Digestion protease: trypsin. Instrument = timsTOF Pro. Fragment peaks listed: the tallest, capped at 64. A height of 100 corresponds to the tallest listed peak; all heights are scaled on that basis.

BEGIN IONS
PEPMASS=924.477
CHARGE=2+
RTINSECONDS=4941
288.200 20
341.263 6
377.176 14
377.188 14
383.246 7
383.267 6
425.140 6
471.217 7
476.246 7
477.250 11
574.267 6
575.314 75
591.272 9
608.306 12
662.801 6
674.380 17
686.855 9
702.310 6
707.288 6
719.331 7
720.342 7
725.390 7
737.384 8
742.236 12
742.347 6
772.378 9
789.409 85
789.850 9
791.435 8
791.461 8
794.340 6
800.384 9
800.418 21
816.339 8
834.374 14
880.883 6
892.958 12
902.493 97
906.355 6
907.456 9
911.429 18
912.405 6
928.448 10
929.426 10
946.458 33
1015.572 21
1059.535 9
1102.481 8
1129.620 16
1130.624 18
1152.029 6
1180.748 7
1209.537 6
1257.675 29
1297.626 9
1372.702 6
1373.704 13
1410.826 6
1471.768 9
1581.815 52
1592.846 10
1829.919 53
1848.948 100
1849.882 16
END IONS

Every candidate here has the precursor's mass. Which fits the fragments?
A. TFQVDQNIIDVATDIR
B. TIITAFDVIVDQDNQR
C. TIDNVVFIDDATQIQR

Answer: A
Number of matched b and y ions: 18 for A, 0 for B and 4 for C.

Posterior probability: 99%
Assignments: {"288.20": "y2", "377.19": "b3", "471.22": "QVDQ internal", "476.25": "b4", "575.31": "y5", "591.27": "b5", "674.38": "y6", "686.86": "y12++", "702.31": "b6-NH3", "719.33": "b6", "772.38": "y7-NH3", "789.41": "y7", "800.42": "y14++", "816.34": "b7-NH3", "902.49": "y8", "928.45": "b8-H2O", "929.43": "b8-NH3", "946.46": "b8", "1015.57": "y9", "1059.54": "b9", "1129.62": "y10", "1130.62": "y10 13C", "1257.68": "y11", "1372.70": "y12", "1471.77": "y13", "1581.82": "y14-H2O"}